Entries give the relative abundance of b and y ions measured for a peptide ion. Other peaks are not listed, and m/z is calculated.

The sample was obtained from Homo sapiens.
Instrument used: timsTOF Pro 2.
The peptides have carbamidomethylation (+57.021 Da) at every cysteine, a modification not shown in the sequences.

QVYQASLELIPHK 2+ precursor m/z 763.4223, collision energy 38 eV
228.134 0.298 [b2]
284.172 0.216 [y2]
381.224 1.000 [y3]
391.198 0.339 [b3]
494.309 0.339 [y4]
519.256 0.205 [b4]
590.293 0.269 [b5]
607.393 0.251 [y5]
736.435 0.357 [y6]
849.519 0.058 [y7]
919.452 0.228 [b8]
936.551 0.175 [y8]
1007.588 0.298 [y9]
1032.536 0.146 [b9]
1135.647 0.064 [y10]
1298.710 0.058 [y11]

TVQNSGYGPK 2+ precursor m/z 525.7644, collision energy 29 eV
244.166 0.608 [y2]
301.187 0.583 [y3]
329.182 0.450 [b3]
443.225 0.083 [b4]
464.250 1.000 [y4]
521.272 0.392 [y5]
608.304 0.483 [y6]
722.347 0.417 [y7]
807.363 0.092 [b8]
850.405 0.842 [y8]
949.474 0.192 [y9]

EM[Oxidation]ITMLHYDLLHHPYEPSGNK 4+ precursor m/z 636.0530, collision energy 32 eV
277.085 0.403 [b2]
390.169 0.355 [b3]
405.209 0.411 [y4]
446.214 0.468 [y8++]
502.262 0.508 [y5]
514.743 0.476 [y9++]
583.273 0.339 [y10++]
631.305 0.210 [y6]
632.291 0.306 [b10++]
696.357 0.379 [y12++]
753.870 0.185 [y13++]
757.363 0.177 [b12++]
794.368 0.314 [y7]
825.892 0.226 [b13++]
835.402 0.436 [y14++]
872.400 0.202 [b7]
874.418 0.097 [b14++]
891.421 1.000 [y8]
903.932 0.427 [y15++]
960.474 0.089 [y16++]
1028.480 0.097 [y9]

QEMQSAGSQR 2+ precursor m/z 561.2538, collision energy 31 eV
258.108 0.540 [b2]
389.149 0.270 [b3]
390.210 0.528 [y3]
447.231 0.348 [y4]
517.208 0.393 [b4]
518.268 0.494 [y5]
605.300 1.000 [y6]
733.359 0.236 [y7]
864.399 0.528 [y8]

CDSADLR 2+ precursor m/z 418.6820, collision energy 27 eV
276.065 0.227 [b2]
288.203 0.792 [y2]
363.097 0.107 [b3]
403.230 0.250 [y3]
474.267 0.315 [y4]
561.299 1.000 [y5]
676.326 0.593 [y6]

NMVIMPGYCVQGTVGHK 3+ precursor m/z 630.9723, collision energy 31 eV
246.091 0.139 [b2]
345.159 0.806 [b3]
413.233 1.000 [y8++]
440.262 0.139 [y4]
574.779 0.597 [y10++]
598.331 0.153 [y6]
651.817 0.792 [y12++]
717.337 0.319 [y13++]
726.389 0.139 [y7]
985.488 0.389 [y9]
1302.626 0.139 [y12]

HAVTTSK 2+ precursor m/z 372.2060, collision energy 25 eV
209.103 0.267 [b2]
308.172 0.578 [b3]
335.193 1.000 [y3]
409.219 0.533 [b4]
436.240 0.956 [y4]
535.309 0.578 [y5]
597.299 1.000 [b6]
606.346 0.578 [y6]

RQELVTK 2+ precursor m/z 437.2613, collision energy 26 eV
248.160 0.066 [y2]
285.167 0.142 [b2]
347.229 0.052 [y3]
414.210 0.474 [b3]
460.313 0.094 [y4]
527.294 1.000 [b4]
589.356 0.068 [y5]
626.362 0.942 [b5]
717.414 0.088 [y6]
727.410 0.454 [b6]